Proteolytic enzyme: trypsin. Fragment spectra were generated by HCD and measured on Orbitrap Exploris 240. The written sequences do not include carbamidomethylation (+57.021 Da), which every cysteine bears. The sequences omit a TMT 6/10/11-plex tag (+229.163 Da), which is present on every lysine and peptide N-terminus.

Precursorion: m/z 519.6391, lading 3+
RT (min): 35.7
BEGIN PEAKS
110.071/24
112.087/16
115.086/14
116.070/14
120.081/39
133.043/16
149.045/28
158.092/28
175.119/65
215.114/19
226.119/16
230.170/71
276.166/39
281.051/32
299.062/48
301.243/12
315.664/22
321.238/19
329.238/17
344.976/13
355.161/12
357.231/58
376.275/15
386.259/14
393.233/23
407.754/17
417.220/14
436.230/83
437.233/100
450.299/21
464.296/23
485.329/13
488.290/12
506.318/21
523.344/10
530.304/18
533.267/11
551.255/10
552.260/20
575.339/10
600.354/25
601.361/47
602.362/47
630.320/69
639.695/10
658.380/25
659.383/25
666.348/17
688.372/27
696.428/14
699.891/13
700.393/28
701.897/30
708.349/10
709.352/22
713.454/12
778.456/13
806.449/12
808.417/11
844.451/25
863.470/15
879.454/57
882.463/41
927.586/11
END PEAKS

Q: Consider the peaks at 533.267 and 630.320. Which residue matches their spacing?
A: A difference of 97.053 is observed; it matches proline (P), residue mass 97.053.

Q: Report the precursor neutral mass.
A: 1555.895 Da; that is (m/z − 1.00728) times 3.

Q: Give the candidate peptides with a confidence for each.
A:
1. RLVDTLPQETR	0.98

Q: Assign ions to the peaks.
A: 230.170: intact tag, 630.320: y(5), 175.119: y(1), 357.231: b(4)++, 276.166: y(2), 158.092: y(1)-NH3, 844.451: y(7), 464.296: b(6)++, 315.664: y(5)++, 407.754: b(5)++, 112.087: immonium R-NH3, 696.428: b(4)-NH3, 355.161: PQE internal, 713.454: b(4), 927.586: b(6), 533.267: y(4)

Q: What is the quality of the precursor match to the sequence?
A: Theoretical m/z 519.6368; mass error +4.5 ppm.